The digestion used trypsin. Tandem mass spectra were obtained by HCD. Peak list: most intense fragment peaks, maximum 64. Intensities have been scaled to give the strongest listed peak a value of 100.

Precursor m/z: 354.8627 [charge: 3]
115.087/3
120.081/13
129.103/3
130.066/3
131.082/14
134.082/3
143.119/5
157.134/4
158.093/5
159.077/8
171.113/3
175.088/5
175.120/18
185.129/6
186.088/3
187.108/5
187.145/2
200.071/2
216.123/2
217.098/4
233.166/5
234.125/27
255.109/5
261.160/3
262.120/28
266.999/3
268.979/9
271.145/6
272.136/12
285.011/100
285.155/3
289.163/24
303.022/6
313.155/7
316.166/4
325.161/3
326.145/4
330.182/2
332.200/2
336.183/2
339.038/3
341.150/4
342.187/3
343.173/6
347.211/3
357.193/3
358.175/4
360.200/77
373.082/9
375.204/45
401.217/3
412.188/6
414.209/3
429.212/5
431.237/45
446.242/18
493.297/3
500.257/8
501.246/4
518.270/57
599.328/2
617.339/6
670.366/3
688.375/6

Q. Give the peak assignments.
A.
175.120: y1
289.163: y2
360.200: y3
431.237: y4
216.123: y4^2
518.270: y5
617.339: y6
688.375: y7
262.120: b2
375.204: b3
446.242: b4
158.093: y1-NH3
272.136: y2-NH3
343.173: y3-NH3
414.209: y4-NH3
500.257: y5-H2O
501.246: y5-NH3
599.328: y6-H2O
670.366: y7-H2O
357.193: b3-H2O
358.175: b3-NH3
429.212: b4-NH3
234.125: a2
347.211: a3
131.082: internal-SA-CO
143.119: internal-AV-CO
157.134: internal-IA-CO
159.077: internal-SA
171.113: internal-AV
185.129: internal-IA
186.088: internal-AN
187.108: internal-VS
233.166: internal-FI-CO
261.160: internal-FI
332.200: internal-FIA
120.081: imm. F

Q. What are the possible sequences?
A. NFIAVSAANR [0.99]

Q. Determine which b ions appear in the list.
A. b2, b3 and b4.